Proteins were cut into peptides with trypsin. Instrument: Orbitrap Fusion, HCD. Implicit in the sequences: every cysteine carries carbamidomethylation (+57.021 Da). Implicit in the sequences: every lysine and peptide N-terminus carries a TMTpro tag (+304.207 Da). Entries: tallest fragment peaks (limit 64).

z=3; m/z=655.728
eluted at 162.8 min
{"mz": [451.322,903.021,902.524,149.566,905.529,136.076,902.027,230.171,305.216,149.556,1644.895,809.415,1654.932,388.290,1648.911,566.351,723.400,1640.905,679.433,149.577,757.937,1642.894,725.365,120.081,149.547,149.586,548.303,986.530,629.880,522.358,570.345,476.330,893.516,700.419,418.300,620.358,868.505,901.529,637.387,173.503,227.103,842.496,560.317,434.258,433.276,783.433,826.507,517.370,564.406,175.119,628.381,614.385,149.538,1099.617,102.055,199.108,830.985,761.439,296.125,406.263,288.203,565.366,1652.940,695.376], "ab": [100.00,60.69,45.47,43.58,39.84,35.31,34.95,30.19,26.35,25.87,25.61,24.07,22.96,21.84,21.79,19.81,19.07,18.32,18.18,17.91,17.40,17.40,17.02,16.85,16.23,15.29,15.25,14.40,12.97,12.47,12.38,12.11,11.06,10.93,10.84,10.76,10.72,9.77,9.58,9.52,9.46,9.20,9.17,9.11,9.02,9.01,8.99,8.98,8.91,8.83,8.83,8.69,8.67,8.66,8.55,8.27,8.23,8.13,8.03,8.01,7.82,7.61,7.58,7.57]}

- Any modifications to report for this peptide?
  None to report.

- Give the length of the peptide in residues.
  Peptide length = 8 residues.

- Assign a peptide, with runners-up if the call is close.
  EKLCFLDK 99%

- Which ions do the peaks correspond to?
  102.06 imm E
120.08 imm F
305.22 cleaved tag
406.26 a1
434.26 b1
451.32 y1
566.35 y2
570.35 b4++
679.43 y3
700.42 b6++
757.94 b7++
826.51 y4
986.53 y5
1099.62 y6

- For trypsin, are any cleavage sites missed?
  Missed cleavage count: 1; located after K2.

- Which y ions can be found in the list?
  y1, y2, y3, y4, y5 and y6.